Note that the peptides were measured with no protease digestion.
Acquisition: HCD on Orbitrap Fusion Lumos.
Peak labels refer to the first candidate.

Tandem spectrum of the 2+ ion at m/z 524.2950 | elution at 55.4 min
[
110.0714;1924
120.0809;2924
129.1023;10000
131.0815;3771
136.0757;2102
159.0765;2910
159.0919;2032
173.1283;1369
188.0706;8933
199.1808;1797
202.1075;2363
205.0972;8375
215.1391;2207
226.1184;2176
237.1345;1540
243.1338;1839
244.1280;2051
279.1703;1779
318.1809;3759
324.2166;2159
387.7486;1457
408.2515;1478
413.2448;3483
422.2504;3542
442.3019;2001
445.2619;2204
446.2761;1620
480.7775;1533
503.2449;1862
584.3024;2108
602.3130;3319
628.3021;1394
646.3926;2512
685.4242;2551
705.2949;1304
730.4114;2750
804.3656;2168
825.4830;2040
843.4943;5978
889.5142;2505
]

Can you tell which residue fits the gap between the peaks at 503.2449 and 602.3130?
Measured gap 99.0681 versus residue mass 99.0684: a match to valine (V).

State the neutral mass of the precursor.
With 1.00728 as the proton mass, (m/z − 1.00728) × 2 = 1046.575 Da.

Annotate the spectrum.
205.0972 is y1+, 318.1809 is y2+, 446.2761 is y3+, 646.3926 is y5+, 387.7486 is y6++, 889.5142 is y7+, 445.2619 is y7++, 480.7775 is y8++, 159.0765 is b2+, 503.2449 is b5+, 602.3130 is b6+, 730.4114 is b7+, 843.4943 is b8+, 422.2504 is b8++, 584.3024 is b6-H2O+, 825.4830 is b8-H2O+, 413.2448 is b8-H2O++, 131.0815 is a2+, 244.1280 is internal DK, 442.3019 is internal TVKL, 159.0919 is immonium W

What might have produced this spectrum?
SADKTVKLW
Est. probability: 99%

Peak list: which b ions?
b2, b5, b6, b7 and b8.

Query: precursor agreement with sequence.
With a calculated m/z of 524.2953, the error comes to -0.6 ppm.

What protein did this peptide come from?
Phospholipase A-2-activating protein (PLAA, Q9Y263), residues 170 to 178.

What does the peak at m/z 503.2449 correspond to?
m/z 503.2449 is b5+: the first 5 residues (SADKT), charge 1+.